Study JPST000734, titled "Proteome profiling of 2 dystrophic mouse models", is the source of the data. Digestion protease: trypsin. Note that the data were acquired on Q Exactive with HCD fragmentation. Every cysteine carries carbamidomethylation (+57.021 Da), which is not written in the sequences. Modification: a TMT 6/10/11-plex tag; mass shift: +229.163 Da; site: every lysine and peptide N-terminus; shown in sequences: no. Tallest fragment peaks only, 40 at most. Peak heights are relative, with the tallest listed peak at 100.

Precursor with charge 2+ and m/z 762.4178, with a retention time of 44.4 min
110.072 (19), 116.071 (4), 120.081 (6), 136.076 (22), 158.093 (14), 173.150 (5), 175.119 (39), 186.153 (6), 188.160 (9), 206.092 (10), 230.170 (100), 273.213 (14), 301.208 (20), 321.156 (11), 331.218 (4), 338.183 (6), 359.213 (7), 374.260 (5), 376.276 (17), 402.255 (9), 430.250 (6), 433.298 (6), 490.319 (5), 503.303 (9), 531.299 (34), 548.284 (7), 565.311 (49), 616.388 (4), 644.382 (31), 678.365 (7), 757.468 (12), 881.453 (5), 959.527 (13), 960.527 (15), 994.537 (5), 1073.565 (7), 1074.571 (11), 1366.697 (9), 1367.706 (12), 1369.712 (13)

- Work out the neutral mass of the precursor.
  The m/z less the proton mass (1.00728), all multiplied by 2, is 1522.821 Da.

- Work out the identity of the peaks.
  y1 +R (175.119) | y2 +Y (338.183) | y4 +NI (565.311) | b1 +A (301.208) | b2 +T (402.255) | b3 +E (531.299) | b4 +I (644.382) | b5 +L (757.468) | b7 +SD (959.527) | b8 +N (1073.565) | y1-NH3 (158.093) | y2-NH3 (321.156) | y4-NH3 (548.284) | a1 (273.213) | a2 (374.260) | a3 (503.303) | a4 (616.388) | imm(Y) (136.076) | cleaved tag (230.170) | b7+i (960.527)

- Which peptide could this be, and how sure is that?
  ATEILSDNIYR (confident)

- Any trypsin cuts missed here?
  None present.